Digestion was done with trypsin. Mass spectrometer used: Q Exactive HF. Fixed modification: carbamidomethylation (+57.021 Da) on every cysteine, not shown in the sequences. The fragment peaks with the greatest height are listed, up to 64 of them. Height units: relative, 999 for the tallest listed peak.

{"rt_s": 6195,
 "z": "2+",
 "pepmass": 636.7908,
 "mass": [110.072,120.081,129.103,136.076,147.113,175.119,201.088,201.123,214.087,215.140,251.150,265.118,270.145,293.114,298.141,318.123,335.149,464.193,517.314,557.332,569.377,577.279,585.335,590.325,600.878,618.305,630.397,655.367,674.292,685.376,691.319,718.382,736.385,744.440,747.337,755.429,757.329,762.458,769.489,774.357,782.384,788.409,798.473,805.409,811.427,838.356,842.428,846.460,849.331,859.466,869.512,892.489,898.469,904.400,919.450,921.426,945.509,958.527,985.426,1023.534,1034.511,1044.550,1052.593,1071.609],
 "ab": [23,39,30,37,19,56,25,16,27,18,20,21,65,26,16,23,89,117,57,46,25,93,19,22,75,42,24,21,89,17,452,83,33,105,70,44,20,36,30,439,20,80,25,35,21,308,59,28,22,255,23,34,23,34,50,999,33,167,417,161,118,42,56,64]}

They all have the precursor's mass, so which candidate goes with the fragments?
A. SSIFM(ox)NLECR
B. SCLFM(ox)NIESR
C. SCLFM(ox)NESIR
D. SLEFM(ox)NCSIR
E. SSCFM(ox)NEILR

SSIFM(ox)NLECR, choice A.

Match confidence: almost certain
Matched peaks: {"y1": 175.119, "y2": 335.149, "y3": 464.193, "y4": 577.279, "y5": 691.319, "y6": 838.356, "y7": 985.426, "y2-NH3": 318.123, "y5-NH3": 674.292, "y6-CH4SO": 774.357, "y7-CH4SO": 921.426, "y8-CH4SO": 1034.511, "b3-H2O": 270.145, "imm F": 120.081}